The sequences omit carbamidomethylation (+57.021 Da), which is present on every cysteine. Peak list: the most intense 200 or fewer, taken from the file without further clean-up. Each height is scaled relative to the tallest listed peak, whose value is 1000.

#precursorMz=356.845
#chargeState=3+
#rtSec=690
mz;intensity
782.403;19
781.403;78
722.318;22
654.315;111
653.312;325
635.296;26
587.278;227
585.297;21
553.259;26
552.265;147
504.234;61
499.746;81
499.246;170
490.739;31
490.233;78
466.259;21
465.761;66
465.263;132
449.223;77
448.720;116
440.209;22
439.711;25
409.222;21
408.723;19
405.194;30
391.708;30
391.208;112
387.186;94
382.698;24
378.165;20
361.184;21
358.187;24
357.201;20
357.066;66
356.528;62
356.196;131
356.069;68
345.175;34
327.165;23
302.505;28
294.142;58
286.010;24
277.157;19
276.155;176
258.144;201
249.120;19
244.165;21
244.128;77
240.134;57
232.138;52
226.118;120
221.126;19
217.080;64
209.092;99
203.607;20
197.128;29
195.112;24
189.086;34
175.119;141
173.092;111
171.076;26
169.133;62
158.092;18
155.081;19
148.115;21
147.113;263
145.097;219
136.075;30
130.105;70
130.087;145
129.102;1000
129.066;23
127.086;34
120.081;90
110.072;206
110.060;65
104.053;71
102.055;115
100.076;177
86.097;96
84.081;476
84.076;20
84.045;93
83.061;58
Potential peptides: {"ATDKTFEEK": "almost certain"}
Monoisotopic mass: 1067.5135 Da; Intensity explained: 63%; Backbone bonds with an ion: 8 of 8; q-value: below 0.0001; Observed mass: 1067.513 Da
Fragment ions: 129.10: y1-H2O, 84.08: imm K-NH3, 653.31: y5, 147.11: y1, 145.10: a2, 258.14: y2-H2O, 276.16: y2, 499.25: y8++, 552.27: y4, 130.09: y1-NH3, 448.72: y7++, 102.06: imm E, 391.21: y6++, 654.32: y5 isotope, 173.09: b2, 387.19: y3-H2O, 84.05: imm E-H2O, 120.08: imm F, 499.75: y8++ isotope, 781.40: y6, 490.23: y8-H2O++, 449.22: y7++ isotope, 130.11: y1-H2O isotope, 345.18: internal TDK, 490.74: y8-H2O++ isotope, 391.71: y6++ isotope, 405.19: y3, 635.30: y5-H2O, 439.71: y7-H2O++, 382.70: y6-NH3++, 327.17: y5++, 440.21: y7-H2O++ isotope, 148.12: y1 isotope, 378.17: internal TFE, 277.16: y2 isotope, 782.40: y6 isotope, 155.08: b2-H2O

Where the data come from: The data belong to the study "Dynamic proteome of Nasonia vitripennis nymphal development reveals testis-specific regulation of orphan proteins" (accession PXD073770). Species of origin: Nasonia vitripennis. Proteins were subjected to digestion with trypsin. Acquired on Q Exactive HF.